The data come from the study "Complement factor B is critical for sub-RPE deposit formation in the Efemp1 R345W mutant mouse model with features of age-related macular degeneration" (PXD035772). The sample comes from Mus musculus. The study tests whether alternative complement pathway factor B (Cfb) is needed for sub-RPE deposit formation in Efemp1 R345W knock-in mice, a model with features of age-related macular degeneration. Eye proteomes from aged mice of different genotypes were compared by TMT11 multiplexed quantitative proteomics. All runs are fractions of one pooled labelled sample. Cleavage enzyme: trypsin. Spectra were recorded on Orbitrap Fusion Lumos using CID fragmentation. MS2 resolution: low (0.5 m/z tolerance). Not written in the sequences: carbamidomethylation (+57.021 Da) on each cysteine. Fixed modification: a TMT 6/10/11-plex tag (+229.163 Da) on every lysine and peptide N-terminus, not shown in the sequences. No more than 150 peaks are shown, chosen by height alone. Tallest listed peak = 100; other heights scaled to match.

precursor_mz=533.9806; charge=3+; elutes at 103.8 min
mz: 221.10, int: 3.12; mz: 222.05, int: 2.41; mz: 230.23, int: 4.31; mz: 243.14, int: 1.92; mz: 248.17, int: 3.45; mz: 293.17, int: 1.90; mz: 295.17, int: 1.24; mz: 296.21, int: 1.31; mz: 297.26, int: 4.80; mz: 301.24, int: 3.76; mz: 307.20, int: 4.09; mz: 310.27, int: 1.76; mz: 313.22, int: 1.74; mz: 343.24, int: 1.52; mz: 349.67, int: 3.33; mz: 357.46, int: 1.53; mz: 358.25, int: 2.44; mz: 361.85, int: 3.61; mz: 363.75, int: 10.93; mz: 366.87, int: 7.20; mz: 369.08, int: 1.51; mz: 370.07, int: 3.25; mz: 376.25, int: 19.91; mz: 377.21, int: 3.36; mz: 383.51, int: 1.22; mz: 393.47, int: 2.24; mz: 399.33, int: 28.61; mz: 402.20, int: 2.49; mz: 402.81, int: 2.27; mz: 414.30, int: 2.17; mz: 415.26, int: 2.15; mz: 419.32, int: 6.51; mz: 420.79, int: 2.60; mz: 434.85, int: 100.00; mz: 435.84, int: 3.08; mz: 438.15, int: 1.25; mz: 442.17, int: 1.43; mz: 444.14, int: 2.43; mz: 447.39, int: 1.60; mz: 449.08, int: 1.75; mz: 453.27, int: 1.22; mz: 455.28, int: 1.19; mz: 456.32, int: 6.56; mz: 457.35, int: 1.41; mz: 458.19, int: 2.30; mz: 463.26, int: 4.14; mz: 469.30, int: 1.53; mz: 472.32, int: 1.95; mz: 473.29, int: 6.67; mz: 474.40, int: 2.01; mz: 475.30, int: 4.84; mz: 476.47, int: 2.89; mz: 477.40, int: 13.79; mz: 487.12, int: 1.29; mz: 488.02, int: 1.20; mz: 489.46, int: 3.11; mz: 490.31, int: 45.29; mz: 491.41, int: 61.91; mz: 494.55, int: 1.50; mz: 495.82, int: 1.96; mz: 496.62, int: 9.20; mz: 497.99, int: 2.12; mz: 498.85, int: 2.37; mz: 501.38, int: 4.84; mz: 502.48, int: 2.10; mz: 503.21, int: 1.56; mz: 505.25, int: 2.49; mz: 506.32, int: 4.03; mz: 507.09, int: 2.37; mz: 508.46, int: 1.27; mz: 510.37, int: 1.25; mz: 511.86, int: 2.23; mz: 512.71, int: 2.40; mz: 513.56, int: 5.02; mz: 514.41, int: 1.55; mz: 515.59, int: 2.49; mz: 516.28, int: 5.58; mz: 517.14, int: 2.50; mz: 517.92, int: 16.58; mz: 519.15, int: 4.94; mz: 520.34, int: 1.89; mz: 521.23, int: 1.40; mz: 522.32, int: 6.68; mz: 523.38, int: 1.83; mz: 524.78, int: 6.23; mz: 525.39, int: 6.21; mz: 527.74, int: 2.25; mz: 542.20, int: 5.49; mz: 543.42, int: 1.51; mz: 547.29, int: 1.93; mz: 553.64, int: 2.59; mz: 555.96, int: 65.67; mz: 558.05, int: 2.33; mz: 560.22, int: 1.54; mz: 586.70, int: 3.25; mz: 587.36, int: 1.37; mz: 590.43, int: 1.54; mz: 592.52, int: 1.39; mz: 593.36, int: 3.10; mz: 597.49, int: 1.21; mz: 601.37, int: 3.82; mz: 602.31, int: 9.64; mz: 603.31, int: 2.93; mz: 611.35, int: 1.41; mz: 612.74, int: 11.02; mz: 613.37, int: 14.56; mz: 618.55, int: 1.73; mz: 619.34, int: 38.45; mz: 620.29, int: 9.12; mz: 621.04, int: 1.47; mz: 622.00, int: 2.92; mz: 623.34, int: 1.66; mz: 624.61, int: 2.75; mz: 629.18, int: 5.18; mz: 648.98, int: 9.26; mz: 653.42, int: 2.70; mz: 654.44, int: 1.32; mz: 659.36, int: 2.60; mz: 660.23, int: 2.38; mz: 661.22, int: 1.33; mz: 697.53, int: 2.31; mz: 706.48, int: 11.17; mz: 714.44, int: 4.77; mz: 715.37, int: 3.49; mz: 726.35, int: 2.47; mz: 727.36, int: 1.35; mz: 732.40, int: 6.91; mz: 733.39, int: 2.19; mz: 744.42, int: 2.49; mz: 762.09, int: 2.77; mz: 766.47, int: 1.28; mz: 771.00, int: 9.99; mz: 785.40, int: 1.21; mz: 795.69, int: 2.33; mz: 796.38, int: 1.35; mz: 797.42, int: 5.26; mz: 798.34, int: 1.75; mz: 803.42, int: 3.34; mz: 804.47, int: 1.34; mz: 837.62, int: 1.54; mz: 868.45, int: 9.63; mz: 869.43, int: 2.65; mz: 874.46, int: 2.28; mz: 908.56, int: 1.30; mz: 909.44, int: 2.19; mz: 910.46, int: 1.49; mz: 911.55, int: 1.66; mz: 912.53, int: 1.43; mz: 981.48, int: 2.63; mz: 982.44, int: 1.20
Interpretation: HM(+15.99)VLAALENK 0.99
Chemical formula: C65[13C]8H124N16[15N]2O19S
Cleavages seen: 7 of 9
Residues whose order the peaks leave open: H1-V3
Identified fragments: b4²⁺ (363.75), y1 (376.25), y1 isotope (377.21), b5²⁺ (399.33), b6²⁺ (434.85), y2 (490.31), b7²⁺ (491.41), b8²⁺ (555.96), y3-H2O (601.37), y3-NH3 (602.31), y3-NH3 isotope (603.31), b9²⁺ (612.74), b3 (613.37), y3 (619.34), y3 isotope (620.29), y4-H2O (714.44), b4 (726.35), b4 isotope (727.36), y4 (732.40), y4 isotope (733.39), b5 (797.42), b5 isotope (798.34), y5 (803.42), y5 isotope (804.47), b6 (868.45), b6 isotope (869.43), y6 (874.46), b7 (981.48), b7 isotope (982.44)